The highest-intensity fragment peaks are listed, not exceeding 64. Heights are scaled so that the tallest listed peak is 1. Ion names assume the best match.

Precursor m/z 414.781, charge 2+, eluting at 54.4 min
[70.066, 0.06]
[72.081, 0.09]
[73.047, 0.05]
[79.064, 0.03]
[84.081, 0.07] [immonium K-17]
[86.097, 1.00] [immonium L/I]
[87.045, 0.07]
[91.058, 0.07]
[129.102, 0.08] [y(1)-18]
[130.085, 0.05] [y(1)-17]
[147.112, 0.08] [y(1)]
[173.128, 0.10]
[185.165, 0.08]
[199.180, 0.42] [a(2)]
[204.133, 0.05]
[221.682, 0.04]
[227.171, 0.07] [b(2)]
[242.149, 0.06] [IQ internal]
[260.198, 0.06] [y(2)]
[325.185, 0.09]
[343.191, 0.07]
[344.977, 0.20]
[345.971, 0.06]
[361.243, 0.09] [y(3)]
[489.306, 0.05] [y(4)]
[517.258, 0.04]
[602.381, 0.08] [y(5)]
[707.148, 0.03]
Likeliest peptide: LIIQTLK, probability 98%
Modified residues: none; Elemental formula: C39H73N9O10; Calculated monoisotopic mass: 827.5480 Da; Share of listed intensity explained: 65%; Cleavages seen: 5 of 6; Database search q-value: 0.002; From protein: Probable cation-transporting ATPase exp7 (exp7, P35597); Taxon: Streptococcus pneumoniae; Stretches of unproven order: none

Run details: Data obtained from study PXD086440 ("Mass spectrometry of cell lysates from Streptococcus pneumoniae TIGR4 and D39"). Organisms in this study: Streptococcus pneumoniae TIGR4 and Streptococcus pneumoniae D39. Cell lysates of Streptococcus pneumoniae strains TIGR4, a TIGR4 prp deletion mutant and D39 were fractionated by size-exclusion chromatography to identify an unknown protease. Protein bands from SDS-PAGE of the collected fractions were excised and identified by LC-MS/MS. Experimental condition: strain: TIGR4; genotype: wild type; material: cell lysate; extract: size-exclusion fractions 4-5, >10 kDa, SDS-PAGE band. enzyme=trypsin. Acquisition instrument: Q Exactive HF.